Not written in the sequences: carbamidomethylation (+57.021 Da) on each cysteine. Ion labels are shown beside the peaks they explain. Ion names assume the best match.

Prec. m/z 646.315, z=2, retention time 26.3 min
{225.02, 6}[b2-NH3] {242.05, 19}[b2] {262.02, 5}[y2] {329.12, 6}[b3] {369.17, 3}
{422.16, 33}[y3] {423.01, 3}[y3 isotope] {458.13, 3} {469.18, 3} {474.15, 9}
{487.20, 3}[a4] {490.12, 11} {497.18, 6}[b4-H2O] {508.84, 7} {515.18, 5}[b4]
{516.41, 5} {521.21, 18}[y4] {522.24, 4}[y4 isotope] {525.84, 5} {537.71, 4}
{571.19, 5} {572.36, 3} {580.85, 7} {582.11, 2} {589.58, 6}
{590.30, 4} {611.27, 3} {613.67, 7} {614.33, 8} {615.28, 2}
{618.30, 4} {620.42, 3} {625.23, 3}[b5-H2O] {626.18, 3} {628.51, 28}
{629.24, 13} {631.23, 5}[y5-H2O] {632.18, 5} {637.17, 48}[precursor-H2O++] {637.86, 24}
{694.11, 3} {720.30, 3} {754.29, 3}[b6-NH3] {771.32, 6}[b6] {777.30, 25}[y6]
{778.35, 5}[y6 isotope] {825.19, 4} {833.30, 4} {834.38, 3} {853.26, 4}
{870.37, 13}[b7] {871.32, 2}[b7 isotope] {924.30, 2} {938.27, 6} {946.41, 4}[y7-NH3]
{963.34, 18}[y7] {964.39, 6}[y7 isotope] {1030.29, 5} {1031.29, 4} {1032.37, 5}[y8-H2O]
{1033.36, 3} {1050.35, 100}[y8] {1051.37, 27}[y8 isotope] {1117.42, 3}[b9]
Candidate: LQSWQQVCSR
Estimated confidence: 99%
Modifications: only the fixed ones
Chemical formula: C54H86N18O17S
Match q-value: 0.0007
Precursor neutral mass: 1290.615 Da
Specificity: one end was not made by the enzyme
Stretches of unproven order: L1-Q2

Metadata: Synthetic tryptic peptides representing human proteins were made in pools of about 1,000 peptides and measured by LC-MS/MS. Runs differ by peptide pool and by fragmentation method (HCD, CID, ETD, EThCD), to build a spectral library for deep-learning spectrum prediction. Sample details: run type: standard; material: synthetic tryptic peptide pool. Fragment spectra were generated by CID and measured on Orbitrap Fusion ETD. Fragment masses are of low resolution, good to about 0.5 m/z. The peptides are synthetic standards.